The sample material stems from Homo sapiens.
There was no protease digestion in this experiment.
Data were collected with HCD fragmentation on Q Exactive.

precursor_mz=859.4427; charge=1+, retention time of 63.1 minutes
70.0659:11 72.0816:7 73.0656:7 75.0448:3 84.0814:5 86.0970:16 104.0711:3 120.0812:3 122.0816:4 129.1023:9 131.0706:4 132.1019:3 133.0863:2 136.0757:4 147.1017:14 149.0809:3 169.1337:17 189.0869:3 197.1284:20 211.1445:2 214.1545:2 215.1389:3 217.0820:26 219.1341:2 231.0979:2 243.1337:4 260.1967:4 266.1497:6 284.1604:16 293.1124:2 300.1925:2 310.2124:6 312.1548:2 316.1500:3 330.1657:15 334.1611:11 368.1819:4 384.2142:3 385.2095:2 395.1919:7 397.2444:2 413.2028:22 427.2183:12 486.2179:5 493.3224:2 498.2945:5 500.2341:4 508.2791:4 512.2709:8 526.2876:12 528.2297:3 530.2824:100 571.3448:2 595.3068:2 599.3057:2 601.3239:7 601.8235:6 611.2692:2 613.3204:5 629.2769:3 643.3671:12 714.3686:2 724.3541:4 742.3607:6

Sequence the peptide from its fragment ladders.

The precursor ion (m/z 859.4427, charge 1+) has a neutral mass of 858.435 Da.

y series read C-terminus first; origin at water plus a proton (19.018):
y 334.1611: +315.1433 = a gap (residues unknown)
y 530.2824: +196.1213 = a gap that fits P + V (order open)
y 643.3671: +113.0847 = L/I
Delta mass, final y ion to intact peptide (MH+): 216.08 = a gap that fits C + L/I, or D + T, or E + S (order open)

We read the b series from the N-terminus, starting from a proton (1.007):
b2 217.0820: +216.0747 = a gap that fits C + L/I, or D + T, or E + S (order open)
b3 330.1657: +113.0837 = L/I
b4 427.2183: +97.0526 = P
b5 526.2876: +99.0693 = V
b6 613.3204: +87.0328 = S
b7 742.3607: +129.0403 = E
Mass difference, last b ion to MH+ minus H2O: 99.07 = V

These singly charged ions give only part of the sequence: [216.0747 Da]LPVSEV. L = Leu or Ile.

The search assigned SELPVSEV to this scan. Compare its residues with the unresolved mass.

216.0747: SE, 216.075 by calculation
The peptide's calculated mass is 858.433 Da.

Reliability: very high
Matched peaks:
ion	m/z
y5	530.2824
b2	217.0820
int PVSE	413.2028
int PV	197.1284
int PV-CO	169.1337
int PVS	284.1604
L/I immonium	86.0970
b3	330.1657
b4	427.2183
b5	526.2876
y6	643.3671
y3	334.1611
P immonium	70.0659
y5-H2O	512.2709
V immonium	72.0816
int LPV	310.2124
int PVS-H2O	266.1497
b7	742.3607
b6	613.3204
a5	498.2945
b7-H2O	724.3541
b5-H2O	508.2791
int EL	243.1337
y3-H2O	316.1500
int EL-CO	215.1389
a2	189.0869
int LP	211.1445
a7	714.3686
b6-H2O	595.3068
int LPVS	397.2444